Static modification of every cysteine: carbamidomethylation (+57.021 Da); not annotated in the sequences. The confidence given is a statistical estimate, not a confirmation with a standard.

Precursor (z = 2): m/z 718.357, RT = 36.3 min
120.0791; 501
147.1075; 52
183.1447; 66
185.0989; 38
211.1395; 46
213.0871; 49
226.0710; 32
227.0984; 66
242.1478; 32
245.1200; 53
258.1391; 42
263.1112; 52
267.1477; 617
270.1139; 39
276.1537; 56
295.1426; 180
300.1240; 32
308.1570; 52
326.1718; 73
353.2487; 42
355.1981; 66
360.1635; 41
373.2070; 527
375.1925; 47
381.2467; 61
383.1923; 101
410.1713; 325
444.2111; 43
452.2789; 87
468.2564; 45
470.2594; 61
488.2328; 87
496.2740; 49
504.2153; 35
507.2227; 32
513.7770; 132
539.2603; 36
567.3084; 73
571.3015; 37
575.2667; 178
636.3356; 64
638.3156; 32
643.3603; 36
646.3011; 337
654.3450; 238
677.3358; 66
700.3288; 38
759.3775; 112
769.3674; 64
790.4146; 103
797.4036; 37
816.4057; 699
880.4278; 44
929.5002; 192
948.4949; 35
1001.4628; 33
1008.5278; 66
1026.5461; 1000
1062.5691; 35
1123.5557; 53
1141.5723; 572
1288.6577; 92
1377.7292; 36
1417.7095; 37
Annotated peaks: 1026.5461 (y10); 816.4057 (y8); 267.1477 (a2); 1141.5723 (y11); 373.2070 (y3); 120.0791 (imm(F)); 646.3011 (y6); 410.1713 (b3); 929.5002 (y9); 295.1426 (b2); 575.2667 (y5); 513.7770 (y10++); 759.3775 (y7); 790.4146 (b7); 383.1923 (int(DPLG)); 1288.6577 (y12); 488.2328 (y4); 326.1718 (int(DPL)); 677.3358 (b6); 1008.5278 (y10-H2O); 355.1981 (y3-H2O); 381.2467 (int(PLGL)); 276.1537 (y2); 1123.5557 (y11-H2O); 213.0871 (int(DP)); 571.3015 (y11++); 948.4949 (b9); 507.2227 (b4); 242.1478 (int(GLA))
Sequences that fit:
#1 FFDPLGLASDPEK (prob. 99%)
Formula: C67H98N14O21
Calculated mass: 1434.7031 Da
Explained intensity: 78%
Backbone bonds with an ion: 11 of 12
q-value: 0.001
Precursor neutral mass: 1434.699 Da

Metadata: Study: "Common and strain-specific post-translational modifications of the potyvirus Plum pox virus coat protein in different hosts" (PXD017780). The sample: material: purified virions; extract: phosphopeptide enrichment (IMAC). Enzyme used for proteolysis: trypsin. MS used: TripleTOF 5600.